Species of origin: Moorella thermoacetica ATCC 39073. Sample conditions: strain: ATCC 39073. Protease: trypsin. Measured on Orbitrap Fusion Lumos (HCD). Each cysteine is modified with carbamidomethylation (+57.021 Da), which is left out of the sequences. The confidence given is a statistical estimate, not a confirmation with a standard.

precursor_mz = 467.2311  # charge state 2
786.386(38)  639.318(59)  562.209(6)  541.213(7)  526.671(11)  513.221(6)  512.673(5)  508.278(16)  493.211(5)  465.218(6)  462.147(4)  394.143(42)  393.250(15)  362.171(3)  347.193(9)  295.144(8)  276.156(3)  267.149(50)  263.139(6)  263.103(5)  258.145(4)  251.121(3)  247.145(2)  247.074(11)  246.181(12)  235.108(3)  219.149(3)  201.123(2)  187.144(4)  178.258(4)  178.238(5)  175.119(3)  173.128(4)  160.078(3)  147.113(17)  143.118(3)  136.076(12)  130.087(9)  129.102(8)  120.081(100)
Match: FFMDFVK - high, 99%
Chemical formula: C47H64N8O10S
Theoretical neutral mass: 932.4466 Da
Backbone bonds with an ion: 6 of 6
Order not fixed by the main ion series: none
Fragment ions: 120.081: imm. F, 639.318: y5, 267.149: a2, 394.143: int. FMD, 786.386: y6, 147.113: y1, 508.278: y4, 393.250: y3, 246.181: y2, 247.074: int. MD, 130.087: y1-NH3, 129.102: y1-H2O, 295.144: b2, 541.213: b4, 513.221: a4, 263.103: int. DF, 493.211: int. MDFV, 362.171: int. DFV, 219.149: int. FV-CO, 235.108: int. DF-CO, 247.145: int. FV